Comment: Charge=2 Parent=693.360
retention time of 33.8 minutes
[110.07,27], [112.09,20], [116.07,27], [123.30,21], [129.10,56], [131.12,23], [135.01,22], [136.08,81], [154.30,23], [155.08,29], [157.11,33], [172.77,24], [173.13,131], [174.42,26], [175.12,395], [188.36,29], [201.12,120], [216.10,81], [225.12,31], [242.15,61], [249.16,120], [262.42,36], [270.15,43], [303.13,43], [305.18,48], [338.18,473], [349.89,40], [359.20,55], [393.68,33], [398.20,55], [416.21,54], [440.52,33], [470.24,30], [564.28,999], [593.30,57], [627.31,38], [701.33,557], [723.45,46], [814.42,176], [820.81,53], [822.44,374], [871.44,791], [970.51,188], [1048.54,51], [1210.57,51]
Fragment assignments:
ion	m/z
immonium H	110.07
immonium R-NH3	112.09
immonium Y	136.08
y1-H2O	157.11
a2	173.13
y1	175.12
b2	201.12
int SQ	216.10
b3-H2O	270.15
int SSQ	303.13
y2	338.18
b4-H2O	398.20
b4	416.21
y4	564.28
y10^2	593.30
y5	701.33
y6	814.42
b8	822.44
y7	871.44
y8	970.51
b10	1048.54
ID: LSSQVGLHPEYR (near certain, 99%)
PTMs: none; Elemental formula: C61H96N18O19; Theoretical neutral mass: 1384.7099 Da; Intensity explained: 83%; From protein: Exostosin-2 (EXT2, Q93063); Organism: Homo sapiens; Neutral mass: 1384.705 Da

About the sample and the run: Species: Homo sapiens. Peptide fragmentation: HCD.